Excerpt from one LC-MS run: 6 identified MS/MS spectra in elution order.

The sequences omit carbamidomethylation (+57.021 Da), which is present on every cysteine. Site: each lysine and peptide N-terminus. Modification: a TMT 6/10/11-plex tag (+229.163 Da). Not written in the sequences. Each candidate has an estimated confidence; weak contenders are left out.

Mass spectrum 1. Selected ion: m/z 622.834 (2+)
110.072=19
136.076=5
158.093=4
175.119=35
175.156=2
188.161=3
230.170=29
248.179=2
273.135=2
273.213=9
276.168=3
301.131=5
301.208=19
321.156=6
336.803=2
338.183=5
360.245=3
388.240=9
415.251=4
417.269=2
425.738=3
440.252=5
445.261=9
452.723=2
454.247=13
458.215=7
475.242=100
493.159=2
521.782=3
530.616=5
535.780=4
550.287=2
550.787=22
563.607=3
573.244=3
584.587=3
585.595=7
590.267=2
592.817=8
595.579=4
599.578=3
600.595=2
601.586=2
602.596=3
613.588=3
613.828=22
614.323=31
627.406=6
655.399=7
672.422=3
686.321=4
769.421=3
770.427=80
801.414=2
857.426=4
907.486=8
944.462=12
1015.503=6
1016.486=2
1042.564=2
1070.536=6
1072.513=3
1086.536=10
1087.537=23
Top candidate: ASGPIDHYR
ID confidence: 99%
Calculated mass: 1243.6512 Da | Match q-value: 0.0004 | Organism: Mus musculus
Annotated peaks:
110.072=19 H immonium
136.076=5 Y immonium
158.093=4 y(1)-NH3
175.119=35 y(1)
175.156=2 unassigned
188.161=3 unassigned
230.170=29 intact tag
248.179=2 unassigned
273.135=2 internal-HY-CO
273.213=9 a(1)
276.168=3 unassigned
301.131=5 internal-HY
301.208=19 b(1)
321.156=6 y(2)-NH3
336.803=2 unassigned
338.183=5 y(2)
360.245=3 a(2)
388.240=9 b(2)
415.251=4 unassigned
417.269=2 a(3)
425.738=3 unassigned
440.252=5 unassigned
445.261=9 b(3)
452.723=2 unassigned
454.247=13 b(7)++
458.215=7 y(3)-NH3
475.242=100 y(3)
493.159=2 unassigned
521.782=3 unassigned
530.616=5 unassigned
535.780=4 b(8)++
550.287=2 unassigned
550.787=22 unassigned
563.607=3 unassigned
573.244=3 y(4)-NH3
584.587=3 unassigned
585.595=7 unassigned
590.267=2 y(4)
592.817=8 unassigned
595.579=4 unassigned
599.578=3 unassigned
600.595=2 unassigned
601.586=2 unassigned
602.596=3 unassigned
613.588=3 unassigned
613.828=22 prec-H2O++
614.323=31 prec-NH3++
627.406=6 a(5)
655.399=7 b(5)
672.422=3 unassigned
686.321=4 y(5)-NH3
769.421=3 unassigned
770.427=80 b(6)
801.414=2 unassigned
857.426=4 y(7)
907.486=8 b(7)
944.462=12 y(8)
1015.503=6 unassigned
1016.486=2 unassigned
1042.564=2 unassigned
1070.536=6 unassigned
1072.513=3 unassigned
1086.536=10 unassigned
1087.537=23 unassigned

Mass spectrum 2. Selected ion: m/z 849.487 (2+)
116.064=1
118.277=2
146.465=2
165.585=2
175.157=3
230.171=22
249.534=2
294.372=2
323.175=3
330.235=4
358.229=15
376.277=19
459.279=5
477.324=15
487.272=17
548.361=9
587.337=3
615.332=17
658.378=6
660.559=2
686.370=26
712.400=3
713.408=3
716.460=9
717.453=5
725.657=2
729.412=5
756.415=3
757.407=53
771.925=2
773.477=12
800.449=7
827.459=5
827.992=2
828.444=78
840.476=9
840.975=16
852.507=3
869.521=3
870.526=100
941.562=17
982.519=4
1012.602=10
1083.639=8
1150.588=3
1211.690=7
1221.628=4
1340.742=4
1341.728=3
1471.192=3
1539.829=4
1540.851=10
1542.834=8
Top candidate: QEQAAAPGPAATK
ID confidence: 99%
Calculated mass: 1696.9514 Da | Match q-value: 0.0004 | Organism: Mus musculus
Annotated peaks:
116.064=1 unassigned
118.277=2 unassigned
146.465=2 unassigned
165.585=2 unassigned
175.157=3 unassigned
230.171=22 intact tag
249.534=2 unassigned
294.372=2 unassigned
323.175=3 internal-APGP
330.235=4 a(1)
358.229=15 b(1)
376.277=19 y(1)
459.279=5 a(2)
477.324=15 y(2)
487.272=17 b(2)
548.361=9 y(3)
587.337=3 a(3)
615.332=17 b(3)
658.378=6 a(4)
660.559=2 unassigned
686.370=26 b(4)
712.400=3 unassigned
713.408=3 unassigned
716.460=9 unassigned
717.453=5 unassigned
725.657=2 unassigned
729.412=5 a(5)
756.415=3 unassigned
757.407=53 b(5)
771.925=2 unassigned
773.477=12 y(6)
800.449=7 a(6)
827.459=5 unassigned
827.992=2 unassigned
828.444=78 b(6)
840.476=9 prec-H2O++
840.975=16 prec-NH3++
852.507=3 unassigned
869.521=3 unassigned
870.526=100 y(7)
941.562=17 y(8)
982.519=4 b(8)
1012.602=10 y(9)
1083.639=8 y(10)
1150.588=3 unassigned
1211.690=7 y(11)
1221.628=4 unassigned
1340.742=4 y(12)
1341.728=3 unassigned
1471.192=3 unassigned
1539.829=4 unassigned
1540.851=10 unassigned
1542.834=8 unassigned

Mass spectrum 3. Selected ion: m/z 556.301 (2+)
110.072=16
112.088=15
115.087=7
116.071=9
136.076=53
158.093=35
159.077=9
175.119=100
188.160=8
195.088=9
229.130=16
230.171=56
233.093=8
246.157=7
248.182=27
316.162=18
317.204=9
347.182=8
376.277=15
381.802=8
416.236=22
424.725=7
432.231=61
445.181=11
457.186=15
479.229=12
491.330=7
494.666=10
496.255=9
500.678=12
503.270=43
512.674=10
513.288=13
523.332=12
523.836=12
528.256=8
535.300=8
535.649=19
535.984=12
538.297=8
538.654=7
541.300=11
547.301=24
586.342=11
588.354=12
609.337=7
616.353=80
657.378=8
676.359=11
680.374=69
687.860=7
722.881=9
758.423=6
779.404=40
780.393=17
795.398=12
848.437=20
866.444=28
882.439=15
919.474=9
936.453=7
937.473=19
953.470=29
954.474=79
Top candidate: SDAIYSAR
ID confidence: 99%
Calculated mass: 1110.5872 Da | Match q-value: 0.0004 | Organism: Mus musculus
Annotated peaks:
110.072=16 unassigned
112.088=15 R-NH3 immonium
115.087=7 unassigned
116.071=9 unassigned
136.076=53 Y immonium
158.093=35 y(1)-NH3
159.077=9 internal-SA
175.119=100 y(1)
188.160=8 unassigned
195.088=9 unassigned
229.130=16 y(2)-NH3
230.171=56 intact tag
233.093=8 unassigned
246.157=7 y(2)
248.182=27 unassigned
316.162=18 y(3)-NH3
317.204=9 b(1)
347.182=8 unassigned
376.277=15 unassigned
381.802=8 unassigned
416.236=22 unassigned
424.725=7 unassigned
432.231=61 b(2)
445.181=11 unassigned
457.186=15 unassigned
479.229=12 y(4)-NH3
491.330=7 unassigned
494.666=10 unassigned
496.255=9 y(4)
500.678=12 unassigned
503.270=43 b(3)
512.674=10 unassigned
513.288=13 unassigned
523.332=12 unassigned
523.836=12 unassigned
528.256=8 unassigned
535.300=8 unassigned
535.649=19 unassigned
535.984=12 unassigned
538.297=8 unassigned
538.654=7 unassigned
541.300=11 unassigned
547.301=24 prec-H2O++
586.342=11 unassigned
588.354=12 a(4)
609.337=7 y(5)
616.353=80 b(4)
657.378=8 unassigned
676.359=11 unassigned
680.374=69 y(6)
687.860=7 unassigned
722.881=9 unassigned
758.423=6 unassigned
779.404=40 b(5)
780.393=17 unassigned
795.398=12 y(7)
848.437=20 b(6)-H2O
866.444=28 b(6)
882.439=15 unassigned
919.474=9 b(7)-H2O
936.453=7 unassigned
937.473=19 b(7)
953.470=29 unassigned
954.474=79 unassigned

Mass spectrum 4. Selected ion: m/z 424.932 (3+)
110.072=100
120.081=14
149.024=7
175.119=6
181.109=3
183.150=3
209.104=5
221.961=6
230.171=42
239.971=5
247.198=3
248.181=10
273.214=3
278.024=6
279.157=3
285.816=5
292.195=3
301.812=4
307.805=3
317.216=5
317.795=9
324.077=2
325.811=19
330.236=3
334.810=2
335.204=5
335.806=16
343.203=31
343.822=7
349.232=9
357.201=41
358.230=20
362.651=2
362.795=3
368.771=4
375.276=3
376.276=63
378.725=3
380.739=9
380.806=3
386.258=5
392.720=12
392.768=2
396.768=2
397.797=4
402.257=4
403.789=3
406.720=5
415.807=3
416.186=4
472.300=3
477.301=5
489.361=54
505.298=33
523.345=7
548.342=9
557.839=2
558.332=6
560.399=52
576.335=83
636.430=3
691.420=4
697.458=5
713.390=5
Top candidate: QFAHALK
ID confidence: 99%
Calculated mass: 1271.7756 Da | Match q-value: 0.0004
Annotated peaks:
110.072=100 H immonium
120.081=14 F immonium
149.024=7 unassigned
175.119=6 unassigned
181.109=3 internal-AH-CO
183.150=3 unassigned
209.104=5 internal-AH
221.961=6 unassigned
230.171=42 intact tag
239.971=5 unassigned
247.198=3 unassigned
248.181=10 unassigned
273.214=3 unassigned
278.024=6 unassigned
279.157=3 unassigned
285.816=5 unassigned
292.195=3 unassigned
301.812=4 unassigned
307.805=3 unassigned
317.216=5 unassigned
317.795=9 unassigned
324.077=2 unassigned
325.811=19 unassigned
330.236=3 a(1)
334.810=2 unassigned
335.204=5 unassigned
335.806=16 unassigned
343.203=31 unassigned
343.822=7 unassigned
349.232=9 y(4)++
357.201=41 b(4)++
358.230=20 b(1)
362.651=2 unassigned
362.795=3 unassigned
368.771=4 unassigned
375.276=3 unassigned
376.276=63 y(1)
378.725=3 unassigned
380.739=9 unassigned
380.806=3 unassigned
386.258=5 unassigned
392.720=12 b(5)++
392.768=2 unassigned
396.768=2 unassigned
397.797=4 unassigned
402.257=4 unassigned
403.789=3 unassigned
406.720=5 unassigned
415.807=3 unassigned
416.186=4 unassigned
472.300=3 unassigned
477.301=5 a(2)
489.361=54 y(2)
505.298=33 b(2)
523.345=7 unassigned
548.342=9 a(3)
557.839=2 unassigned
558.332=6 unassigned
560.399=52 y(3)
576.335=83 b(3)
636.430=3 unassigned
691.420=4 unassigned
697.458=5 y(4)
713.390=5 b(4)

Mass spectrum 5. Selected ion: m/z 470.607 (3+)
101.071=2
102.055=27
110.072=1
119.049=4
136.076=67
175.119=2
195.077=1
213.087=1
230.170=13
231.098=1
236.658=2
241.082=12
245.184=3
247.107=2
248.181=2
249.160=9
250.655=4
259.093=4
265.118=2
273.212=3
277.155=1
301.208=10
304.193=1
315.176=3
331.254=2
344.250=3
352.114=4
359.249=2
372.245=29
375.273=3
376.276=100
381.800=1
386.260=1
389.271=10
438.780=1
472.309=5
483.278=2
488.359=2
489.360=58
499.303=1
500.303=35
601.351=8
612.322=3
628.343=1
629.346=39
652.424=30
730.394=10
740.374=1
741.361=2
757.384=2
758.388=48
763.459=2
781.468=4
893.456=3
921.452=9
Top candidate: AAQEEYIK
ID confidence: 99%
Calculated mass: 1408.7968 Da | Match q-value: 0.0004
Annotated peaks:
101.071=2 Q immonium
102.055=27 E immonium
110.072=1 unassigned
119.049=4 unassigned
136.076=67 Y immonium
175.119=2 unassigned
195.077=1 unassigned
213.087=1 unassigned
230.170=13 intact tag
231.098=1 internal-EE-CO
236.658=2 unassigned
241.082=12 internal-EE-H2O
245.184=3 y(2)++
247.107=2 unassigned
248.181=2 unassigned
249.160=9 internal-YI-CO
250.655=4 unassigned
259.093=4 internal-EE
265.118=2 unassigned
273.212=3 a(1)
277.155=1 internal-YI
301.208=10 b(1)
304.193=1 unassigned
315.176=3 unassigned
331.254=2 unassigned
344.250=3 a(2)
352.114=4 unassigned
359.249=2 y(1)-NH3
372.245=29 b(2)
375.273=3 unassigned
376.276=100 y(1)
381.800=1 unassigned
386.260=1 unassigned
389.271=10 unassigned
438.780=1 unassigned
472.309=5 a(3)
483.278=2 b(3)-NH3
488.359=2 unassigned
489.360=58 y(2)
499.303=1 unassigned
500.303=35 b(3)
601.351=8 a(4)
612.322=3 b(4)-NH3
628.343=1 unassigned
629.346=39 b(4)
652.424=30 y(3)
730.394=10 a(5)
740.374=1 b(5)-H2O
741.361=2 b(5)-NH3
757.384=2 unassigned
758.388=48 b(5)
763.459=2 y(4)-H2O
781.468=4 y(4)
893.456=3 a(6)
921.452=9 b(6)

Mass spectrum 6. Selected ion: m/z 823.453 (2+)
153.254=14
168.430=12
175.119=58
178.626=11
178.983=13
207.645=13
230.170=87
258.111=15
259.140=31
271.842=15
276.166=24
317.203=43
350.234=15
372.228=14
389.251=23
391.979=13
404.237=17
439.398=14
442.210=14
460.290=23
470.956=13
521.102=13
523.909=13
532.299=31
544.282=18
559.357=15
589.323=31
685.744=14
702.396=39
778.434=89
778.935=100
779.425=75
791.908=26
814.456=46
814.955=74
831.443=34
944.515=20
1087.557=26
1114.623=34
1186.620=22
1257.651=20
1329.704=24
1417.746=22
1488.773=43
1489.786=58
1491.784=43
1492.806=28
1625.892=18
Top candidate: SSQGLEQQVAITR
ID confidence: 99%
Calculated mass: 1644.8998 Da | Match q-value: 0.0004 | Organism: Mus musculus
Annotated peaks:
153.254=14 unassigned
168.430=12 unassigned
175.119=58 y(1)
178.626=11 unassigned
178.983=13 unassigned
207.645=13 unassigned
230.170=87 intact tag
258.111=15 internal-EQ
259.140=31 y(2)-NH3
271.842=15 unassigned
276.166=24 y(2)
317.203=43 b(1)
350.234=15 unassigned
372.228=14 y(3)-NH3
389.251=23 y(3)
391.979=13 unassigned
404.237=17 b(2)
439.398=14 unassigned
442.210=14 unassigned
460.290=23 y(4)
470.956=13 unassigned
521.102=13 unassigned
523.909=13 unassigned
532.299=31 b(3)
544.282=18 unassigned
559.357=15 y(5)
589.323=31 b(4)
685.744=14 unassigned
702.396=39 b(5)
778.434=89 unassigned
778.935=100 unassigned
779.425=75 unassigned
791.908=26 unassigned
814.456=46 prec-H2O++
814.955=74 prec-NH3++
831.443=34 b(6)
944.515=20 y(8)
1087.557=26 b(8)
1114.623=34 y(10)
1186.620=22 b(9)
1257.651=20 b(10)
1329.704=24 y(12)
1417.746=22 unassigned
1488.773=43 unassigned
1489.786=58 unassigned
1491.784=43 unassigned
1492.806=28 unassigned
1625.892=18 unassigned

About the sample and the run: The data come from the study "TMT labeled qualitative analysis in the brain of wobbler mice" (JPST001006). Taxonomy: Mus musculus. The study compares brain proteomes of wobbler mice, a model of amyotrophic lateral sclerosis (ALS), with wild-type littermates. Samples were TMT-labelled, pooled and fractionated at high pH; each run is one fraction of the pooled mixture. Brain proteins digested, TMT-labelled, pooled, high-pH reversed-phase fractionated; LC-MS/MS on Q Exactive. Experimental condition: material: brain; tmt mix: wobbler and wild type; fraction: 5. Cleavage enzyme: trypsin. Mass spectrometer: Q Exactive.